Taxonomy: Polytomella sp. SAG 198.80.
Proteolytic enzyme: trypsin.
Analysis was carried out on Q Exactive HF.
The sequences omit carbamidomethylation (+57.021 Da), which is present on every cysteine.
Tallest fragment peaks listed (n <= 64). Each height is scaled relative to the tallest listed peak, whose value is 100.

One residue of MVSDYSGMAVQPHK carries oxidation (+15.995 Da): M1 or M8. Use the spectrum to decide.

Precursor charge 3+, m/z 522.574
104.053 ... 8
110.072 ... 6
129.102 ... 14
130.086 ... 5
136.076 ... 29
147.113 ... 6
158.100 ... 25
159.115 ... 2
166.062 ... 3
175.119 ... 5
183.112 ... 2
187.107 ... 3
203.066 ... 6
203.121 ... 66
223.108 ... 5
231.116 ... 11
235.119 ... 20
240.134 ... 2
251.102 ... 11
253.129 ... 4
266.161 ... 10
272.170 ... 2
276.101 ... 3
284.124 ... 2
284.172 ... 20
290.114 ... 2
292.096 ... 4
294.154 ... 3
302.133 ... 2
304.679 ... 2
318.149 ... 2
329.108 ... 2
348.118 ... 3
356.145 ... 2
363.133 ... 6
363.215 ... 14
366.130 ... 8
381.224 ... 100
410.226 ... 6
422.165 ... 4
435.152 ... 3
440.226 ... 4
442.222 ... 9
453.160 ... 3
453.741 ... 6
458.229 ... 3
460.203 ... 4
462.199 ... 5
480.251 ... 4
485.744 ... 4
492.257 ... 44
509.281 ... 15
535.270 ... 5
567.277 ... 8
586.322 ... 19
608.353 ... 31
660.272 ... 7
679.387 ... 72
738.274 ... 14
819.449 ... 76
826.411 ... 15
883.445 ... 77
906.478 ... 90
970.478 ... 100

What is seen for b2 at 231.116, y8 at 883.445 and y9 at 970.478 fits M8 and does not fit M1. The location is M8: MVSDYSGM(ox)AVQPHK.

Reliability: almost certain, 99%
Peak labels: imm(M) 104.053; imm(H) 110.072; y1-H2O 129.102; y1-NH3 130.086; imm(Y) 136.076; y1 147.113; int. VS 187.107; int. SD 203.066; a2 203.121; int. YS-CO 223.108; b2 231.116; int. PH 235.119; int. YS 251.102; y2-H2O 266.161; int. GM(ox)A 276.101; int. VSD-H2O 284.124; y2 284.172; int. SGM(ox) 292.096; int. VSD 302.133; y5++ 304.679; b3 318.149; int. SDY-H2O 348.118; int. SGM(ox)A 363.133; y3-H2O 363.215; int. SDY 366.130; y3 381.224; y8-CH4SO++ 410.226; y8++ 442.222; int. SDYS 453.160; y9-CH4SO++ 453.741; y9++ 485.744; y4-NH3 492.257; y4 509.281; y10++ 567.277; y5 608.353; y6 679.387; y8-CH4SO 819.449; y8 883.445; y9-CH4SO 906.478; y9 970.478